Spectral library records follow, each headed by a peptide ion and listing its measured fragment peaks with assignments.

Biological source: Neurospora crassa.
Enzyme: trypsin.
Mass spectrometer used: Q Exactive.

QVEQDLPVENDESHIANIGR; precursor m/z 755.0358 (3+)
101.072 9 <a1>
110.072 20 <imm(H)>
129.103 40
136.076 15
147.077 12
147.113 15
169.134 21
175.120 14 <y1>
180.102 100
182.129 11
183.113 27
185.166 24
193.098 14
197.129 11
200.140 28 <a2>
209.129 15
211.108 9 <b2-NH3>
213.160 29
216.135 13
221.092 12
228.135 9 <b2>
232.141 9 <y2>
240.099 18
244.094 11
244.130 35
244.166 18
270.182 8
303.170 9
305.151 18
317.220 12
320.197 12
326.172 10 <internal DLP>
329.218 9
338.099 7
345.225 7 <y3>
355.125 20
416.219 34
459.267 8 <y4>
513.249 8
530.306 29 <y5>
531.300 13
582.255 11 <b5-H2O>
583.240 9 <b5-NH3>
586.405 14
624.343 10
643.392 13 <y6>
649.361 20
654.371 10
654.872 14
677.821 8 <y12++>
695.336 8 <b6-H2O>
775.884 19 <y14++>
780.443 9 <y7>
798.484 35
867.485 11 <y8>
872.491 10
927.528 10
974.493 13
1055.590 13
1184.643 10
1188.582 7
1193.673 7
1354.621 8 <y12>
1550.742 7 <y14>
Certainty: near certain, 99%